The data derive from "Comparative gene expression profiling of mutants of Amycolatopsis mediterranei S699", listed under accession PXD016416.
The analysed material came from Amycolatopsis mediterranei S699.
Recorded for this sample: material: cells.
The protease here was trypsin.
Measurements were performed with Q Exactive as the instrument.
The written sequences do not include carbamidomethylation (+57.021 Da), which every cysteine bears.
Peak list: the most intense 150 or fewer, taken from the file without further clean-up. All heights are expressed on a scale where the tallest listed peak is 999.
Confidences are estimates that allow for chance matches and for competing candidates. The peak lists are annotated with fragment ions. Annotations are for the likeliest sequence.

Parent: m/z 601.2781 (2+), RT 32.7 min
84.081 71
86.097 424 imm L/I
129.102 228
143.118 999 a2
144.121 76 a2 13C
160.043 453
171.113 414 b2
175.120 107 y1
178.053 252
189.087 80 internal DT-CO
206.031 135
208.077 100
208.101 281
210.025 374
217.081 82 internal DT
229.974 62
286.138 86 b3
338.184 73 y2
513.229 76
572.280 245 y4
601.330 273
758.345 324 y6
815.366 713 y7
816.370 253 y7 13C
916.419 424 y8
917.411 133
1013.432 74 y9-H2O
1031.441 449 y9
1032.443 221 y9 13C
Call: GLDTGGEYAYR
Est. probability: 99%
Modifications: none | Formula: C52H76N14O19 | Precursor error: +0.4 ppm | Explained intensity: 67% | Cleavages seen: 7 of 10 | Protein match: Glutamate synthase (NADPH/NADH) large chain (RAM_11740, A0A9R0NUF9) | Position in protein: 802-812 | Organism: Amycolatopsis mediterranei | Measured neutral mass: 1200.542 Da | Stretches of unproven order: G1-L2, G6-E7, Y8-A9